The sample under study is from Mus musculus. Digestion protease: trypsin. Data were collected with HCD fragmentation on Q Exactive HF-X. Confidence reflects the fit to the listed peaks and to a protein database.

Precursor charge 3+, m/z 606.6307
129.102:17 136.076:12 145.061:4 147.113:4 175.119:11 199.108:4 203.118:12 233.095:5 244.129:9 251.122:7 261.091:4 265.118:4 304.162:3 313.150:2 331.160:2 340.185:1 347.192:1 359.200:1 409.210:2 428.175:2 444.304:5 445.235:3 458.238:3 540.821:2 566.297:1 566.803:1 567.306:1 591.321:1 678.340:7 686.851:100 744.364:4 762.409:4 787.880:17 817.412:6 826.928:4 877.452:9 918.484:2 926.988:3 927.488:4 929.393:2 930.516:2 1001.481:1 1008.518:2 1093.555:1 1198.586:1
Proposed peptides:
- SGVSDPGSLESGWDRLR [very high]
Modifications: none; Precursor error: -0.1 ppm; Intensity explained: 58%; Taxon: Mus musculus; Residues the ladder does not order: S1-G2, P6-S8, L9-E10, S11-D14, R15-L16
Fragment ions:
- b2, 145.061
- y1, 175.119
- b3, 244.129
- b4-H2O, 313.150
- b4, 331.160
- b5-H2O, 428.175
- y3, 444.304
- y7++, 445.235
- y9++, 566.297
- y9++ iso1, 566.803
- y9++ iso2, 567.306
- y12-NH3++, 678.340
- y12++, 686.851
- y13++, 744.364
- y14++, 787.880
- y8-NH3, 1001.481